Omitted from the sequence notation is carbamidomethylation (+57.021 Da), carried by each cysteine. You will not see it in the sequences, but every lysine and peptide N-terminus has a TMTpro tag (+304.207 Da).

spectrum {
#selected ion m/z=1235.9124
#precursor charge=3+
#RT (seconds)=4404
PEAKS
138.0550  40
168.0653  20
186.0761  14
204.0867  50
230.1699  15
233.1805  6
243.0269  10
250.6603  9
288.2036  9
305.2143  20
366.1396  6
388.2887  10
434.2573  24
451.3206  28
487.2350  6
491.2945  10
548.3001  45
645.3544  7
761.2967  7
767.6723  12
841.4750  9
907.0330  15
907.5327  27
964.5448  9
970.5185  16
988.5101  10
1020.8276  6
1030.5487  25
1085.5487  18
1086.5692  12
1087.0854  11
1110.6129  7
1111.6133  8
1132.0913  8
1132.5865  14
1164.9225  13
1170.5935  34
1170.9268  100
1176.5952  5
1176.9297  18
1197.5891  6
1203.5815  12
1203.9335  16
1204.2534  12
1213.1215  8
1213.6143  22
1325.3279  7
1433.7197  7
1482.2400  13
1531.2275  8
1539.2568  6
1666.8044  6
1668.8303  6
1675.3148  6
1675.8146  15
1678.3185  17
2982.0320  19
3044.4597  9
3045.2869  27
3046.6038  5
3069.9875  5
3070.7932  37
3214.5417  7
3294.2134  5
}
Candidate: ENPPVEDS[Phospho]S[Phospho]DEDDKRNPGNLYDK
Chance of being right: 99%
Close rivals: none close
Chemical formula: C132[13C]21H242N34[15N]6O61P2
Calculated mass: 3704.7066 Da
Error: +2.4 ppm
Bonds covered: 10 of 22
Source protein: Dolichyl-diphosphooligosaccharide--protein glycosyltransferase subunit STT3B (Stt3b, Q3TDQ1)
Neutral mass: 3704.715 Da
Matched peaks: {"305.2143": "intact tag", "434.2573": "b1", "451.3206": "y1", "548.3001": "b2", "645.3544": "b3", "841.4750": "b5", "907.0330": "y10++", "907.5327": "y10++ 13C", "964.5448": "y11++", "970.5185": "b6", "1085.5487": "b7", "1110.6129": "y7", "1111.6133": "y7 13C"}

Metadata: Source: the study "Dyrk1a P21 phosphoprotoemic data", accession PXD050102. Source species: Mus musculus. Whole brains snap-frozen, trypsin-digested, fractionated by solid-phase extraction; phosphopeptides enriched by site-specific antibody immunoaffinity (protein A beads); LC-MS/MS on Orbitrap Fusion. Sample conditions: material: whole brain; time: postnatal day 21; extract: phosphopeptide immunoaffinity enrichment. Digestion of the proteins employed trypsin. Instrument: Orbitrap Fusion, HCD.